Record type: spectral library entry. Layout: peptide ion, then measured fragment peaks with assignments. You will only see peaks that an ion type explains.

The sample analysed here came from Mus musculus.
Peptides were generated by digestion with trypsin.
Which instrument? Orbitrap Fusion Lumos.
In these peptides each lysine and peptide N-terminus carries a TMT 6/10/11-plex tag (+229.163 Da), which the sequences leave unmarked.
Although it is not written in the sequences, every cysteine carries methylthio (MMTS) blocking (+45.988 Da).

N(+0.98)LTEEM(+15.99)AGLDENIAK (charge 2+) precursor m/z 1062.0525
102.0549	7	imm. E
230.1701	61	intact tag
317.2022	6	a(1)+
345.1971	100	b(1)+
358.1609	10	LDE internal
376.2756	36	y(1)+
447.3128	27	y(2)+
458.2814	12	b(2)+
560.3968	8	y(3)+
674.4402	11	y(4)+
688.3710	10	b(4)+
789.4193	10	a(5)+
803.4826	19	y(5)+
817.4142	12	b(5)+
918.5069	8	y(6)+
971.4902	6	b(7)-CH4SO+
1053.5438	7	p-NH3++
1088.6123	10	y(8)+
1159.6475	6	y(9)+
1160.6511	8	y(9)+ 13C
1256.6176	6	b(10)-CH4SO+
1257.6257	6	b(10)-CH4SO+ 13C
Match probability: 0.99

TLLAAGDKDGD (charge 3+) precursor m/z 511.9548
134.0447	10	y(1)+
173.0556	5	y(2)-H2O+
191.0661	9	y(2)+
230.1700	73	intact tag
244.0919	5	AGD internal
288.0830	9	y(3)-H2O+
331.2179	20	b(1)+
416.3062	7	a(2)+
444.3020	63	b(2)+
473.2927	11	DK internal
529.3901	8	a(3)+
530.3137	15	GDK internal
557.3859	100	b(3)+
600.4276	6	a(4)+
601.3513	8	AGDK internal
614.8859	11	b(8)++
628.4233	97	b(4)+
645.3408	29	y(4)-H2O+
663.3511	22	y(4)+
672.3999	11	b(9)++
699.4613	11	b(5)+
778.3791	15	y(5)+
817.3889	9	y(6)-H2O+
835.3989	39	y(6)+
871.5078	7	b(7)+
906.4359	14	y(7)+
Match probability: 0.99